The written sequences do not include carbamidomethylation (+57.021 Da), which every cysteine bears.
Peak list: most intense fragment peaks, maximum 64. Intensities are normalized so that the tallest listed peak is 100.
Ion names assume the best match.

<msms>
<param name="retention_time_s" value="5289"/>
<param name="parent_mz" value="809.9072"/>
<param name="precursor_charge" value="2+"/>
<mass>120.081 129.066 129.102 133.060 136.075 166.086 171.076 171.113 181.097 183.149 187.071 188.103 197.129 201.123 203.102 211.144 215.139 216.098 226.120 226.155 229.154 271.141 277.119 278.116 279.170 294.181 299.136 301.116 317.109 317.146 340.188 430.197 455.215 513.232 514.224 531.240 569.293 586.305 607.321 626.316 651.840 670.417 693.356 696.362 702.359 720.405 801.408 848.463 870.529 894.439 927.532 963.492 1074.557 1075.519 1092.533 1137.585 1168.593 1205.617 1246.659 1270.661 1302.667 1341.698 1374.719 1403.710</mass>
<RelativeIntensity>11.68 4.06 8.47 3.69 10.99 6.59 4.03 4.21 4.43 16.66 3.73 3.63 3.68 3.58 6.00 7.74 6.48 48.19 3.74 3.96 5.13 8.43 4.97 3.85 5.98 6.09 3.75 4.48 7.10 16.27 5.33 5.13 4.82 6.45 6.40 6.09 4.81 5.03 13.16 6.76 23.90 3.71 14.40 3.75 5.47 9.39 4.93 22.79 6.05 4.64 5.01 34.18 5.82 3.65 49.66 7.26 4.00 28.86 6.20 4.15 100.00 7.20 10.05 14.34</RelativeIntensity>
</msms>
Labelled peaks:
120.081 → Imm-F
166.086 → y1
183.149 → int. PL-CO
187.071 → int. GE
188.103 → a2
211.144 → int. PL
216.098 → b2
277.119 → y2-H2O
299.136 → b3-H2O
317.146 → b3
340.188 → int. PLE
455.215 → int. PLED
607.321 → y5
651.840 → y11 2+
693.356 → y12-H2O 2+
702.359 → y12 2+
720.405 → y6
848.463 → y7
963.492 → y8
1075.519 → y9-NH3
1092.533 → y9
1168.593 → b10
1205.617 → y10
1302.667 → y11
1403.710 → y12
Putative peptide: TNTPLEDQLRVGEF, 0.99
PTMs: none | Monoisotopic mass: 1617.7999 Da | Precursor error: -0.0 ppm | Bond coverage: 10 of 13 | Species: Homo sapiens | Neutral mass: 1617.800 Da | Residues whose order the peaks leave open: T1-N2, V11-E13

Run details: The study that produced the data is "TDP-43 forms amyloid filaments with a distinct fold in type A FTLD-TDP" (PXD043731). Species: Homo sapiens. The proteins were cleaved with chymotrypsin. Instrument = Orbitrap Eclipse; fragmentation = HCD.